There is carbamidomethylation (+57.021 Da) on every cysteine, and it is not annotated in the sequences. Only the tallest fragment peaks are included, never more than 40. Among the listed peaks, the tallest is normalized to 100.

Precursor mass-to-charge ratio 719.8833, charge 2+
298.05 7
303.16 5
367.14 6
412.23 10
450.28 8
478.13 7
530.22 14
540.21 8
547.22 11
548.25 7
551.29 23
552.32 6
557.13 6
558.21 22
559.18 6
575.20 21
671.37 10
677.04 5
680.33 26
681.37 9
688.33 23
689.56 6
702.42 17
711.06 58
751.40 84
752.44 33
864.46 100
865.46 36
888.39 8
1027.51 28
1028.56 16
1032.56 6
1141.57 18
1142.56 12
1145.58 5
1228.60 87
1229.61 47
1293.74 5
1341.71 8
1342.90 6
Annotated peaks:
b3: 298.05
y3: 303.16
y7-H2O 2+: 367.14
b4: 412.23
y4: 450.28
a5: 547.22
y5: 551.29
y5 iso1: 552.32
b5-H2O: 557.13
b5-NH3: 558.21
b5-NH3 iso1: 559.18
b5: 575.20
b6-NH3 or y12 2+: 671.37
y6: 680.33
y6 iso1: 681.37
b6: 688.33
parent-H2O 2+: 711.06
y7: 751.40
y7 iso1: 752.44
y8: 864.46
y8 iso1: 865.46
b8: 888.39
y9: 1027.51
y9 iso1: 1028.56
y10: 1141.57
y10 iso1: 1142.56
y11: 1228.60
y11 iso1: 1229.61
y12: 1341.71
y12 iso1: 1342.90
Call: PLSNYIAETFGVK, high, 99%
Modifications: none
Precursor error: +1.2 ppm
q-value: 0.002
Taxon: Thermaerobacillus caldiproteolyticus

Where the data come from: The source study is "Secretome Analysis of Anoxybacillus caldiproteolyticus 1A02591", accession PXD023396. The biological material was derived from Thermaerobacillus caldiproteolyticus. Sample details: strain: 1A02591; material: culture supernatant (secretome); medium: casein medium (0.3% casein, 0.2% yeast extract, artificial seawater, pH 7.5); time: 12 h growth at 55°C; extract: TCA/acetone precipitated proteins, trypsin digest; genome: JAEILW000000000. Digested with trypsin. Data were collected with CID fragmentation on LTQ Orbitrap Elite. The fragment scans are low resolution (about ±0.5 m/z).